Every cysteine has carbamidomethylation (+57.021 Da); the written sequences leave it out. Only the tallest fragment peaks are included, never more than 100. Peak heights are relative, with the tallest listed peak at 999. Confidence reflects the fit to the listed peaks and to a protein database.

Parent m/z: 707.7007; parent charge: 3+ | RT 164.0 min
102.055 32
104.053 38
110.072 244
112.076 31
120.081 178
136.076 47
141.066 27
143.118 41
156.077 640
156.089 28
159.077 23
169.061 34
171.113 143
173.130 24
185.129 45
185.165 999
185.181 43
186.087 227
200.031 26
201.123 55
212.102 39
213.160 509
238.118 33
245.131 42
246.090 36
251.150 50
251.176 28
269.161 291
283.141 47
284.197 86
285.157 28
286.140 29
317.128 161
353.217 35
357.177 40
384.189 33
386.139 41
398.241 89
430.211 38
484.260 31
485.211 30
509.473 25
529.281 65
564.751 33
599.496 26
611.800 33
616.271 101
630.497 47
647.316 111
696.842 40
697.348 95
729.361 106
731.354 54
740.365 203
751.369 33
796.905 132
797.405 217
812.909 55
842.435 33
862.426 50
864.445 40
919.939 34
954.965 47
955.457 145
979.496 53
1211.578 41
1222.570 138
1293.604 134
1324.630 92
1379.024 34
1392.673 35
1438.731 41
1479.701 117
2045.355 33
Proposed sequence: LVANMLSVAGADHIITMDLH, probability 99%
Modifications: none
Monoisotopic mass: 2120.0758 Da
Observed mass: 2120.080 Da
Peak assignments:
a2	185.165
y1	156.077
b2	213.160
y2	269.161
imm(H)	110.072
int(AN)	186.087
y15^2+ isotope	797.405
y14^2+	740.365
int(ANM)	317.128
int(VA)	171.113
y11	1222.570
y12	1293.604
y15^2+	796.905
y14	1479.701
y12^2+	647.316
y6	729.361
y5	616.271
b4	398.241
b3	284.197
b5	529.281
int(LS)	201.123
y14-18^2+	731.354
y8	979.496
y2-18	251.150
y16^2+	862.426
y18^2+	954.965
int(ML)	245.131
int(VA-28)	143.118
y13^2+	696.842
imm(M)	104.053
int(ANML)	430.211
int(NM)	246.090
y13	1392.673
y7	842.435
y11^2+	611.800
y3	384.189
int(VAN)	285.157
int(LS-28)	173.130

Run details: Material from Homo sapiens was analysed. Sample details: material: formalin-fixed paraffin-embedded tumor tissue; clinical group: diffuse large B-cell lymphoma; mixed: patient tumor and super-SILAC cell line standard; extract: tryptic peptides, strong anion exchange fractionation. How were the ions fragmented? By HCD.